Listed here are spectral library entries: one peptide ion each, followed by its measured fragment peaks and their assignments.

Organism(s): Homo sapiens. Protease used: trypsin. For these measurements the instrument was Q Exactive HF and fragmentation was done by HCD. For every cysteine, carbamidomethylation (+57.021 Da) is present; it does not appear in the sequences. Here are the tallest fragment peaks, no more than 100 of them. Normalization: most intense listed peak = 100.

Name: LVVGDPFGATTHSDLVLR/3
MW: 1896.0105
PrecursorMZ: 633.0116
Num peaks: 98
120.081 30 imm. F
129.066 10
129.102 19
130.086 8
133.061 59
136.076 25
145.097 25
147.113 22
155.081 35
157.134 20
159.091 7
163.087 8
169.097 8
171.149 8
172.108 15
173.092 13
175.119 22 y1
183.112 7
185.093 7
185.128 31
185.165 100 a2
187.071 13
200.103 10
201.125 9
204.098 16
212.102 12 GAT-H2O internal
213.159 39 b2
214.118 10
215.139 8
217.134 15
230.113 12 GAT internal
239.106 46
247.132 10
258.145 11
262.164 6
272.124 10 VGD internal
276.155 14
277.119 7
278.121 8
283.139 25
284.918 7
285.118 10
286.965 7
301.152 21
302.151 16 PFG internal
313.186 6
323.136 7
331.115 7
339.112 10
358.165 7
372.189 26
388.170 6
389.240 14
390.203 18
397.209 7
413.239 8
451.647 7
457.230 7
461.238 9
500.355 13 y4
502.323 16
503.285 13
510.266 11
537.308 23
542.980 7
572.276 9
585.318 23 y11 2+
590.257 11
623.352 17
631.367 17
639.793 18
648.309 10
658.855 17 y12 2+
702.415 19 y6
707.376 56 y13 2+
710.872 10
752.392 23
778.439 30
779.437 69
793.405 15 y15 2+
839.473 13 y7
841.394 8
842.940 12 y16 2+
851.461 25
891.518 18
892.523 44
940.521 20 y8
963.560 52
966.485 35
968.355 8
1014.905 7
1041.568 19 y9
1074.591 13
1079.571 11
1080.566 11
1091.617 12
1169.625 40 y11
1316.704 15 y12
Match confidence: high, 99%

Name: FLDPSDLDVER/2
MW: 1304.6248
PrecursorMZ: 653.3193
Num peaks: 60
120.081 100 imm. F
129.102 16
130.086 4
136.076 24
147.113 9
149.046 6
157.133 5
159.092 8
163.112 4
173.128 10
175.119 18 y1
183.113 6
183.149 7
185.092 5 PS internal
187.144 6
188.070 6
200.139 4
201.123 8
202.082 6
207.113 6
211.133 5
211.144 18
217.118 11
228.848 4
232.367 4
233.129 5
233.164 44 a2
239.105 34
243.133 5
244.093 8
251.149 4
261.125 5
261.160 14 b2
271.614 5
288.059 4
300.118 5 DPS internal
324.227 23
355.070 9
359.027 6
376.189 8 b3
403.230 11 y3
409.319 10
437.314 6
465.731 9 y8 2+
483.694 4
518.257 7 y4
533.366 4
563.112 4
575.316 11
622.782 4
631.341 13 y5
674.384 11
746.363 10 y6
803.425 21
833.403 18 y7
871.621 5
872.427 5
916.505 9
930.452 76 y8
1045.486 15 y9
Match confidence: high, 99%